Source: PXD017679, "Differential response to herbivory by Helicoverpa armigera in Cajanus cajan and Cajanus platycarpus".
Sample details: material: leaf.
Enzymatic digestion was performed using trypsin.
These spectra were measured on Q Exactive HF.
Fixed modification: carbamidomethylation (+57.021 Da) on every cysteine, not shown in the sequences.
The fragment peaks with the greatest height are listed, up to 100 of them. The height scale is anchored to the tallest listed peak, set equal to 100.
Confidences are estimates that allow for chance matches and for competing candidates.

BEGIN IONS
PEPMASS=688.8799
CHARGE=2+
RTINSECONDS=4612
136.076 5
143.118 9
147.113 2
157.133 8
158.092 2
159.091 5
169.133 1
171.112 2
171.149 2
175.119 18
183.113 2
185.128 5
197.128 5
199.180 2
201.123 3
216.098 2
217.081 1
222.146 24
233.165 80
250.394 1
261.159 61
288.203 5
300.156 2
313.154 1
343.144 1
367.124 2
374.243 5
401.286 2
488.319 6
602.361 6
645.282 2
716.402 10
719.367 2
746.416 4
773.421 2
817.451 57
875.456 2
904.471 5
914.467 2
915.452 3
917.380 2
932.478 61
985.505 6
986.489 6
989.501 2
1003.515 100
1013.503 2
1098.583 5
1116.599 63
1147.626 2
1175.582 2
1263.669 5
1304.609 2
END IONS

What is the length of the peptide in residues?
Number of residues: 12.

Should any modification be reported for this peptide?
No, none.

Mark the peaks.
y9+ 1003.515; a2+ 233.165; y10+ 1116.599; y8+ 932.478; b2+ 261.159; y7+ 817.451; y1+ 175.119; y6+ 716.402; IA-CO internal 157.133; y5+ 602.361; y9-NH3+ 986.489; y9-H2O+ 985.505; y4+ 488.319; b3+ 374.243; y10-H2O+ 1098.583; y2+ 288.203; y11+ 1263.669; IA internal 185.128; y8-NH3+ 915.452; SL internal 201.123; y8-H2O+ 914.467; IAD internal 300.156; SL-H2O internal 183.113; y3+ 401.286; TN internal 216.098; y1-NH3+ 158.092; DT internal 217.081

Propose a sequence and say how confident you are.
1. LFIADTNNSLIR (confidence 0.99)

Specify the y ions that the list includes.
y1, y2, y3, y4, y5, y6, y7, y8, y9, y10 and y11.

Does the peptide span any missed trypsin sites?
The peptide contains none.

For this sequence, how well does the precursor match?
Theory gives m/z 688.8803; the error is then -0.5 ppm.

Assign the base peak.
m/z 1003.515 is due to y9+, that is, the last 9 residues (ADTNNSLIR), charge 1+.